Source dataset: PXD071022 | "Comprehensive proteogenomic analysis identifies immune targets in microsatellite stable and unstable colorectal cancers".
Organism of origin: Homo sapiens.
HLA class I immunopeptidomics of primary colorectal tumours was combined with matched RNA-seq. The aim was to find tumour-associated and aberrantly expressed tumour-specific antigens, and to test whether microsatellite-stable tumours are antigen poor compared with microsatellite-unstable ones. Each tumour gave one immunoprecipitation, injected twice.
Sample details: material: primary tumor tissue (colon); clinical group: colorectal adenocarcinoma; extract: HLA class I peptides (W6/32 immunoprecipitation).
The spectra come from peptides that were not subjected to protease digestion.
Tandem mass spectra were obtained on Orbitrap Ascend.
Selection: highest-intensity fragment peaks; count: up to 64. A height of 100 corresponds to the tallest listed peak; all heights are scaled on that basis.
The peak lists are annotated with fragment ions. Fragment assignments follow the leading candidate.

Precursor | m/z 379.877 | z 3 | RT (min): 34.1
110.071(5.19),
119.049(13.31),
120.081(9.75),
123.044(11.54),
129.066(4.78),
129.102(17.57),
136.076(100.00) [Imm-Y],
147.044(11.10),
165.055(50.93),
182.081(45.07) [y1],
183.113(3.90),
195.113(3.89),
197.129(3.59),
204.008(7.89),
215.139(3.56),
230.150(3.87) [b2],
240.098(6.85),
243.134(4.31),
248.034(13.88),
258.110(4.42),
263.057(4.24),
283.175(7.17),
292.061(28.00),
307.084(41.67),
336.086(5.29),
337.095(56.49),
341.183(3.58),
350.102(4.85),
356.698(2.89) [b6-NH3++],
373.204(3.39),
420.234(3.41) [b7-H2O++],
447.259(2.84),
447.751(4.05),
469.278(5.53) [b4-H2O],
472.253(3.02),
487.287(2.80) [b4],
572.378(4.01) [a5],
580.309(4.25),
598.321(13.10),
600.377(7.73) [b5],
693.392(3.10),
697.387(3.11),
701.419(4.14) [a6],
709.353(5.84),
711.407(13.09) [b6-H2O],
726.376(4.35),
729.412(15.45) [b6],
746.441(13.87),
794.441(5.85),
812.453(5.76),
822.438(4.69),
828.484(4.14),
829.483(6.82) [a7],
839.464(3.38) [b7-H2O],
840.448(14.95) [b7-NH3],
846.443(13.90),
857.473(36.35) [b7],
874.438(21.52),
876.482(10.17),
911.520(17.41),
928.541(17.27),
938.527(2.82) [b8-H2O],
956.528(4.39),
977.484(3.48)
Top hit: KTKEIEQVY - 0.99
PTMs: none
Molecular formula: C51H84N12O17
Monoisotopic mass: 1136.6077 Da
Share of listed intensity explained: 35%
From protein: Periphilin-1 (PPHLN1, Q8NEY8)
Location: 297-305
Precursor neutral mass: 1136.609 Da
Residues whose order the peaks leave open: K1-T2, K3-E4